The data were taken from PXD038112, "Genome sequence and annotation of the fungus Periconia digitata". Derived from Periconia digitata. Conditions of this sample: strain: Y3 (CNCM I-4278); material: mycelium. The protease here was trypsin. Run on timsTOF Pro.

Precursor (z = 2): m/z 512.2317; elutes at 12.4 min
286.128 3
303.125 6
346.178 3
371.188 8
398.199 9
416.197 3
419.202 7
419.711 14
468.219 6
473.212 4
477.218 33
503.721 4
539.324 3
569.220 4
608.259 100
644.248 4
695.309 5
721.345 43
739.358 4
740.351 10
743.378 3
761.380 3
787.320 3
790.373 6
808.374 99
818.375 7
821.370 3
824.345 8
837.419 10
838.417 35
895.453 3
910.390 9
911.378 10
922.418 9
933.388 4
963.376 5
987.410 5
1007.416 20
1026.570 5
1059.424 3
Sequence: TNSLMMNGR
Certainty: 99%
Precursor mass error: -14.5 ppm
Explained intensity: 60%
Cleavages seen: 6 of 8
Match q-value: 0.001
From protein: Small ribosomal subunit protein uS7 domain-containing protein (PDIGIT_LOCUS9703, A0A9W4UJR7)
Residues the ladder does not order: N7-R9
Peak annotations: 608.259 (y5), 808.374 (y7), 721.345 (y6), 477.218 (y4), 398.199 (b4-H2O), 922.418 (y8), 303.125 (b3), 790.373 (y7-H2O), 503.721 (precursor-NH3(2+)), 346.178 (y3)